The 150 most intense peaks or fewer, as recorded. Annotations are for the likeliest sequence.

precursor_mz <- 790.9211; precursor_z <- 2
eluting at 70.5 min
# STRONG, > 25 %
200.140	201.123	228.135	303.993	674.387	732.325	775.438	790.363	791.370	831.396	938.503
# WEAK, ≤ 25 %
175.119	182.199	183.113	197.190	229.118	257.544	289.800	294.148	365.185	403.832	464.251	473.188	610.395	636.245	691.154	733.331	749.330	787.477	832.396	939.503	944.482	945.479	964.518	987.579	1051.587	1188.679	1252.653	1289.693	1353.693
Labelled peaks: 294.148 [y2], 365.185 [y3], 464.251 [y4], 674.387 [y6], 775.438 [y7], 938.503 [y8], 1051.587 [y9], 1252.653 [y11], 1353.693 [y12], 228.135 [b2], 610.395 [y6-CH4SO], 200.140 [a2], 939.503 [y8+i]
Matches:
* NLTNSLYTPIVAM[+15.9949]K 0.99
PTMs: oxidation on M13; Precursor mass error: -0.2 ppm; Share of listed intensity explained: 31%; Bonds covered: 9 of 13; From protein: Retinol dehydrogenase 8 (rdh8a, Q6PC70); Residues the ladder does not order: N1-L2, N4-S5, P9-I10, M13-K14
Another precursor seems to contribute: DIEDYIVAQENDR (2+), giving 175.119 [y1], 229.118 [b2], 473.188 [b4], 732.325 [y6], 749.330 [b6], 831.396 [y7], 944.482 [y8]

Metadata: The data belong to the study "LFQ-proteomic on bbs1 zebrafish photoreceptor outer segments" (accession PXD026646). The sample derives from Danio rerio. The digesting enzyme was trypsin. Fragmentation was carried out by HCD, with Q Exactive HF as the instrument.